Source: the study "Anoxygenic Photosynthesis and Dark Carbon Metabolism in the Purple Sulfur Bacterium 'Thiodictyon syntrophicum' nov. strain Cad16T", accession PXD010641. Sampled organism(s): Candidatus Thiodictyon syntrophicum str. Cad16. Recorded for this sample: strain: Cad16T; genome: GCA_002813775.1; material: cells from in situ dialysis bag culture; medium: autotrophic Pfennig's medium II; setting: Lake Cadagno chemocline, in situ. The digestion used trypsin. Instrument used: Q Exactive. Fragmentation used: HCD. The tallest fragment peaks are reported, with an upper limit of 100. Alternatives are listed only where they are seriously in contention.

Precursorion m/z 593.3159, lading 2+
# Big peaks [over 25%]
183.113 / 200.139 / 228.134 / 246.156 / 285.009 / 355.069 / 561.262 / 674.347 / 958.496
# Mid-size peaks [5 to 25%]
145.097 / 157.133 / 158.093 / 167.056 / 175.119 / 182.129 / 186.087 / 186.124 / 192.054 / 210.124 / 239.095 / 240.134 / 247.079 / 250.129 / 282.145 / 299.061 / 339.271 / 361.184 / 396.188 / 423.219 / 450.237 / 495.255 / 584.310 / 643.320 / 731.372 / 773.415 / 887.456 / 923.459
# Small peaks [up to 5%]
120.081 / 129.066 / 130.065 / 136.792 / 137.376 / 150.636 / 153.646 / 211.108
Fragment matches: y1+ at 175.119; y2+ at 246.156; y3+ at 361.184; y5+ at 561.262; y6+ at 674.347; y7+ at 773.415; y8+ at 887.456; y9+ at 958.496; b2+ at 228.134; y1-NH3+ at 158.093; b2-H2O+ at 210.124; b2-NH3+ at 211.108; b3-NH3+ at 282.145; b4-NH3+ at 396.188; b5-NH3+ at 495.255; a2+ at 200.139; parent-H2O++ at 584.310; int. AN at 186.087
Match: QVANVIAEDAR
Reliability: 99%
Monoisotopic mass: 1184.6149 Da
Explained intensity: 61%
Backbone bonds with an ion: 8 of 10
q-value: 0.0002
Protein: Ribosome-recycling factor (frr, A0A2K8UCN4)
Measured neutral mass: 1184.617 Da